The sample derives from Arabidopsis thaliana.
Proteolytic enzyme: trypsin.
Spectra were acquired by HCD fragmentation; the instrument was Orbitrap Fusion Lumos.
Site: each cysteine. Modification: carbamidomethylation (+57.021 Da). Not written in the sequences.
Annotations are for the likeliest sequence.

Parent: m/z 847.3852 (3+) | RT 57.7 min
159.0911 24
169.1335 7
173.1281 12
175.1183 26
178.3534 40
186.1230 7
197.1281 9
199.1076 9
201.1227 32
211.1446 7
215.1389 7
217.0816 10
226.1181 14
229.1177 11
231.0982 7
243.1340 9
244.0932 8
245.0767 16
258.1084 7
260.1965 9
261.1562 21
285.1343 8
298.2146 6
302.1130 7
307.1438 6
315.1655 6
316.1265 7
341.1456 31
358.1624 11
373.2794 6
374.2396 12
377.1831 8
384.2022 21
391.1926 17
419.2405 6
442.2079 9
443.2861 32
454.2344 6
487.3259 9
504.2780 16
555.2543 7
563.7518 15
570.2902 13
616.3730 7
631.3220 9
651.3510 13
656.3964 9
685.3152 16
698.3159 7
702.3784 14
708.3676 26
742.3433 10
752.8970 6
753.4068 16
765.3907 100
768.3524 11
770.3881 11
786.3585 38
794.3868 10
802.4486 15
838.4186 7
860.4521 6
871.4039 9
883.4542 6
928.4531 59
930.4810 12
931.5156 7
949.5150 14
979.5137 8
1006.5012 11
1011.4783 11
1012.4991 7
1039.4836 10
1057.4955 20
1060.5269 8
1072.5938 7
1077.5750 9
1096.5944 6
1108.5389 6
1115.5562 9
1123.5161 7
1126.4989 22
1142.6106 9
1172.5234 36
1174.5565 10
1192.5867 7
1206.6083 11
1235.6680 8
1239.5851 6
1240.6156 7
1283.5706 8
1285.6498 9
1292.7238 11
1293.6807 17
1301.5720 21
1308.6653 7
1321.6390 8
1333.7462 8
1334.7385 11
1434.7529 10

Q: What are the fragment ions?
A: [(175.1183, "y1"), (391.1926, "y3"), (504.2780, "y4"), (651.3510, "y5"), (708.3676, "y6"), (765.3907, "y7"), (928.4531, "y8"), (1057.4955, "y9"), (1172.5234, "y10"), (1301.5720, "y11"), (384.2022, "b3"), (570.2902, "b4"), (685.3152, "b5"), (786.3585, "b6"), (442.2079, "b7^2"), (1011.4783, "b8"), (1126.4989, "b9"), (563.7518, "b9^2"), (1239.5851, "b10"), (1039.4836, "y9-18"), (1283.5706, "y11-18"), (768.3524, "b6-18"), (173.1281, "int LS-28"), (199.1076, "int TP"), (201.1227, "int LS"), (215.1389, "int LE-28"), (217.0816, "int DT"), (226.1181, "int PQ"), (229.1177, "int DL"), (243.1340, "int LE"), (244.0932, "int QD"), (245.0767, "int ED"), (285.1343, "int FH"), (302.1130, "int WD"), (341.1456, "int PQD"), (358.1624, "int DLE"), (159.0911, "immonium W")]

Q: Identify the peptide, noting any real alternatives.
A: VFHWDTPQDLEDEYGGFLSER
Conf.: confident, 99%

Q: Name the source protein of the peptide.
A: Beta-glucosidase 23 (BGLU23, Q9SR37), residues 155 to 175; it is shared, with other genes numbering 2.